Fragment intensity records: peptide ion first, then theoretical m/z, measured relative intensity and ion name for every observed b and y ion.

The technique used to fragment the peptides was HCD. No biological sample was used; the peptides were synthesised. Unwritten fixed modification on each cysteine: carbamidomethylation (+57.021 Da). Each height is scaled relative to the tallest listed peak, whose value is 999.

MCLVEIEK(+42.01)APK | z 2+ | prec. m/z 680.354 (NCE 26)
147.113 20 y1+
244.166 210 y2+
292.078 939 b2+
315.203 150 y3+
405.162 769 b3+
485.308 130 y4+
504.231 210 b4+
534.819 20 y9++
614.351 290 y5+
614.834 190 y10++
633.273 100 b5+
727.435 360 y6+
746.358 50 b6+
856.477 999 y7+
875.400 20 b7+
955.546 839 y8+
1045.506 30 b8+
1068.630 829 y9+
1116.543 40 b9+
1228.661 80 y10+

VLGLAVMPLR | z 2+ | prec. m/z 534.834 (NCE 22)
175.119 20 y1+
213.160 460 b2+
270.181 250 b3+
383.265 210 b4+
385.256 180 y3+
400.247 20 y7++
428.757 50 y8++
454.302 230 b5+
485.299 90 y9++
516.296 370 y4+
553.371 130 b6+
615.365 500 y5+
684.411 60 b7+
686.402 759 y6+
799.486 80 y7+
856.507 999 y8+
969.591 40 y9+

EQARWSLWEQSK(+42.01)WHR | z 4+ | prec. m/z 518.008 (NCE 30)
175.119 180 y1+
249.632 10 y3++
258.108 30 b2+
312.178 240 y2+
378.201 120 y5++
400.197 90 y8+++
442.230 180 y6++
498.257 420 y3+
506.752 410 y7++
529.264 20 b8++
580.962 160 y12+++
599.791 999 y8++
604.641 330 y13+++
647.327 80 y14+++
656.333 230 y9++
668.363 160 y4+
699.849 90 y10++
755.395 330 y5+
758.358 60 b6+
792.889 20 y11++
871.442 70 b7+
883.453 280 y6+
1012.496 170 y7+
1198.575 20 y8+